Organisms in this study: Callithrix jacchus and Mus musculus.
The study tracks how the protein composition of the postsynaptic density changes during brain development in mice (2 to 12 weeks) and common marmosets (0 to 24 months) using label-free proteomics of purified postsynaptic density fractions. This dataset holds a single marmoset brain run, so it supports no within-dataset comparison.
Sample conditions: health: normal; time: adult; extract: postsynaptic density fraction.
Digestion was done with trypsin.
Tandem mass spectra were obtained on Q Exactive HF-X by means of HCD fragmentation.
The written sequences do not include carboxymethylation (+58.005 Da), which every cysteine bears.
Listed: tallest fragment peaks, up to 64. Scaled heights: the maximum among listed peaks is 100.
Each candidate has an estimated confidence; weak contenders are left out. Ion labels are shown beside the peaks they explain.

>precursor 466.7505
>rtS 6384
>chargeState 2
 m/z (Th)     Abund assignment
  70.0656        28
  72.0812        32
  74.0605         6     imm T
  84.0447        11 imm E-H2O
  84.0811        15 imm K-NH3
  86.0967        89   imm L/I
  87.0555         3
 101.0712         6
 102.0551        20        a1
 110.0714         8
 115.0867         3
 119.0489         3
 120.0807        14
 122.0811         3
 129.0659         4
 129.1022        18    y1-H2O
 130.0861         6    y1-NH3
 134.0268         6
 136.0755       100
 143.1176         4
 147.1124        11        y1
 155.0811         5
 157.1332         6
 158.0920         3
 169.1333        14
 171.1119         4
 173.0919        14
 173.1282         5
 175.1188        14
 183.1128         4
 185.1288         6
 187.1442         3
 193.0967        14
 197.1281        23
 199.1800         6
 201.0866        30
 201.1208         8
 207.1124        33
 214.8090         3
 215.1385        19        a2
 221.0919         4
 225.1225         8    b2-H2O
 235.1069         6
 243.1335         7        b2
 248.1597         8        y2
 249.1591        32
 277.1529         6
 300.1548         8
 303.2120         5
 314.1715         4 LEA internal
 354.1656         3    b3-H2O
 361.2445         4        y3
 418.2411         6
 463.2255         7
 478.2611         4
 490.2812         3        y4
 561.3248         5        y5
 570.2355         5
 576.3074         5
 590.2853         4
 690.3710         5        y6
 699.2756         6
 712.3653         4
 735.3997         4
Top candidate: ELEAELTK
Probability: 0.99
Modifications: none
Formula: C40H69N9O16
Explained intensity: 32%
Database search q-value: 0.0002
From protein: Protein piccolo (PCLO, F7GR19)
Taxon: Callithrix jacchus
Residues the ladder does not order: E1-L2